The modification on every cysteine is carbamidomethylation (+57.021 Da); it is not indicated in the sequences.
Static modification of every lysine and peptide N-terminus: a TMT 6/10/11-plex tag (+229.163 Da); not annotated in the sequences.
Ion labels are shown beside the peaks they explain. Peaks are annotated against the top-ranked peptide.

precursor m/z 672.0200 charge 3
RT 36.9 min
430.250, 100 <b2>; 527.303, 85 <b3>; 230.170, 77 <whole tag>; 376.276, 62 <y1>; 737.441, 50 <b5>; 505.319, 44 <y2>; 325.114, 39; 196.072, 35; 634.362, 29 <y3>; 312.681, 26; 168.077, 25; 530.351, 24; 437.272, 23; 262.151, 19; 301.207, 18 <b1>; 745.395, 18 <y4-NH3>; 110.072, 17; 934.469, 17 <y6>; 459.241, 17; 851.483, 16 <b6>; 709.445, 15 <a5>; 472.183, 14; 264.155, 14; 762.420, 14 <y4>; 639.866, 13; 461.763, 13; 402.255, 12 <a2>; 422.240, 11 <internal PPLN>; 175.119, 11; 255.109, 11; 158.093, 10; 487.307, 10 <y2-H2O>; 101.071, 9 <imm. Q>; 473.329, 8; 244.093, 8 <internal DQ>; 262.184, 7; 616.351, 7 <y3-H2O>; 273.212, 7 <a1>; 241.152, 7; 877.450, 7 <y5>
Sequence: AEPPLNASAGDQEEK
Estimated probability: 0.90
Chemical formula: C80[13C]8H142N20[15N]2O31
Error: -1.9 ppm
Explained intensity: 65%
Bond coverage: 11 of 14
Source protein: Hypoxia up-regulated protein 1 (Hyou1, Q9JKR6)
Location: 926-940
Taxon: Mus musculus
Precursor neutral mass: 2013.038 Da
Stretches of unproven order: P4-L5, A7-A9

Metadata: The sample was taken from Mus musculus. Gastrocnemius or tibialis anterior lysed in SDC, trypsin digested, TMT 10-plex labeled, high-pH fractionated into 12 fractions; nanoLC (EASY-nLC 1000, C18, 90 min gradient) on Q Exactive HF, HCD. Sample details: material: skeletal muscle. Protease for the digest: trypsin. Instrument | Q Exactive HF.